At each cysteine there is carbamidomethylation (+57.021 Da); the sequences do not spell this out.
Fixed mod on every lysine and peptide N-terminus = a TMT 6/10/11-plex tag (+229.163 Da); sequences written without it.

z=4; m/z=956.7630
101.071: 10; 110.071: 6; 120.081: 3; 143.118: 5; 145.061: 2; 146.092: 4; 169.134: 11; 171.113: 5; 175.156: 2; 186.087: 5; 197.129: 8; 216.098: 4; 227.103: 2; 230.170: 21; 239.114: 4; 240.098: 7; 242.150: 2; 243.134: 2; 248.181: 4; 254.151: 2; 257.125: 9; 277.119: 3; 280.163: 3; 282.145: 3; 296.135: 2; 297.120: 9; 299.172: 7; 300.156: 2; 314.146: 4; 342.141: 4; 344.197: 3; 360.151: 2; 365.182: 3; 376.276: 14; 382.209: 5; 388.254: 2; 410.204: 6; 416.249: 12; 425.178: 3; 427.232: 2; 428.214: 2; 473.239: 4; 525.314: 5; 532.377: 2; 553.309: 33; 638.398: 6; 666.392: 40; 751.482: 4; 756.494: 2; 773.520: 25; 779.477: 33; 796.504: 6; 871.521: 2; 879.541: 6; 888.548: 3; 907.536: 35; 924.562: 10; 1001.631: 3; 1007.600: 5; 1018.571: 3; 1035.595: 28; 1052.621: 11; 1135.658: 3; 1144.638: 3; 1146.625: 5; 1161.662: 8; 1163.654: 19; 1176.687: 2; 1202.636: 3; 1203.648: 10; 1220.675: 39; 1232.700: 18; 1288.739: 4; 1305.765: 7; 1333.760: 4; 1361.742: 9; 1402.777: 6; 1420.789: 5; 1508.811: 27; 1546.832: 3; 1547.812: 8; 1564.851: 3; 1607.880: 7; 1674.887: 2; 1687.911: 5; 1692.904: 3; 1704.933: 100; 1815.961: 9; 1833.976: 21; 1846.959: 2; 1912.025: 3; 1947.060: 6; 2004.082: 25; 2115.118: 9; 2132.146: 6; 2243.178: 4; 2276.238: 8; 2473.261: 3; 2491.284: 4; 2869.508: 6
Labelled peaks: 376.276 = y1, 532.377 = y2, 773.520 = y4, 888.548 = y5, 1001.631 = y6, 1161.662 = y7, 1232.700 = y8, 1361.742 = y9, 1508.811 = y10, 1607.880 = y11, 1704.933 = y12, 1833.976 = y13, 1947.060 = y14, 2004.082 = y15, 2132.146 = y16, 1202.636 = y19^2+, 2491.284 = y20, 416.249 = b1, 553.309 = b2, 666.392 = b3, 779.477 = b4, 907.536 = b5, 1035.595 = b6, 1163.654 = b7, 1220.675 = b8, 1333.760 = b9, 1420.789 = b10, 1564.851 = b12, 1692.904 = b13, 756.494 = y4-17, 871.521 = y5-17, 1144.638 = y7-17, 1687.911 = y12-17, 1815.961 = y13-18, 2115.118 = y16-17, 2243.178 = y17-17, 2473.261 = y20-18, 1018.571 = b6-17, 1146.625 = b7-17, 1203.648 = b8-17, 1402.777 = b10-18, 1546.832 = b12-18, 1547.812 = b12-17, 1674.887 = b13-18, 388.254 = a1, 525.314 = a2, 638.398 = a3, 751.482 = a4, 879.541 = a5, 1007.600 = a6, 1135.658 = a7, 1305.765 = a9, 143.118 = int(GL-28), 145.061 = int(SG), 169.134 = int(PV-28), 171.113 = int(GL), 186.087 = int(QG), 197.129 = int(PV), 216.098 = int(SQ), 227.103 = int(EP), 242.150 = int(LQ), 243.134 = int(LE), 257.125 = int(QQ), 277.119 = int(FE), 282.145 = int(GLE-18), 299.172 = int(QGL), 300.156 = int(GLE), 314.146 = int(QQG), 344.197 = int(PVF), 360.151 = int(SGSQ), 427.232 = int(QQGL), 428.214 = int(QGLE), 473.239 = int(EPVF), 101.071 = Q immonium, 110.071 = H immonium, 120.081 = F immonium, 230.170 = whole tag
Top hit: WHLLQQQGLSGSQQGLEPVFEACLDQLRK
Confidence in the match: 99%
Monoisotopic mass: 3823.0245 Da
Precursor error: -0.4 ppm
Share of listed intensity explained: 88%
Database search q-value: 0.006
From protein: Keratin, type II cytoskeletal 78 (KRT78, Q8N1N4)
Observed mass: 3823.023 Da
Order not fixed by the main ion series: G11-S12, Q26-L27

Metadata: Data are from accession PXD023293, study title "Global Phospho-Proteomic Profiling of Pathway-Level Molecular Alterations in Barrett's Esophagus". Taxon: Homo sapiens. Sample details: material: esophageal biopsy; multiplexed: Barrett's esophagus, paired adjacent normal and non-Barrett's control biopsies. Proteins were cut into peptides with trypsin. The data come from Q Exactive HF-X. Fragment peaks have been charge-reduced to 1+ wherever their charge could be determined.